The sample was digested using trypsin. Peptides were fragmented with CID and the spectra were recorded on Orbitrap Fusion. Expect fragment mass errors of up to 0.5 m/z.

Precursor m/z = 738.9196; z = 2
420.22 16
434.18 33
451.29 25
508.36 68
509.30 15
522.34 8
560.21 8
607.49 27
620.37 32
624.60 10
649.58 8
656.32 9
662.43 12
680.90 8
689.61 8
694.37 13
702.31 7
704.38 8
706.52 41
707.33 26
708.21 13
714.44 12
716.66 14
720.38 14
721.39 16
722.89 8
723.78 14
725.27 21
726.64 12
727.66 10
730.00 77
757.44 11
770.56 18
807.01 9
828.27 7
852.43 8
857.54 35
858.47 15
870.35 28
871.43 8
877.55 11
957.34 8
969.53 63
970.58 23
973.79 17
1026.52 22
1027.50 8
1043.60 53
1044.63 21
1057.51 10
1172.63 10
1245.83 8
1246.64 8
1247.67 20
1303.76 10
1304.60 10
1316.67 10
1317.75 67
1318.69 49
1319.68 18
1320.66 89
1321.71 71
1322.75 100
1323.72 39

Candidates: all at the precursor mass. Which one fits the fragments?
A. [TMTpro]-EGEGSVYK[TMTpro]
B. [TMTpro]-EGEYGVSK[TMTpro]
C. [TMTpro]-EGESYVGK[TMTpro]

C, that is, [TMTpro]-EGESYVGK[TMTpro].

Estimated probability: 0.99
Ion assignments: 730.00 [p-H2O²⁺]; 508.36 [y2]; 969.53 [b6]; 1043.60 [y7]; 857.54 [y5]; 434.18 [b1]; 620.37 [b3]; 870.35 [b5]; 607.49 [y3]; 451.29 [y1]; 970.58 [b6 isotope]; 1026.52 [b7]; 1044.63 [y7 isotope]; 770.56 [y4]; 858.47 [y5 isotope]; 509.30 [y2 isotope]; 522.34 [y7²⁺]; 871.43 [b5 isotope]; 1027.50 [b7 isotope]; 852.43 [b5-H2O]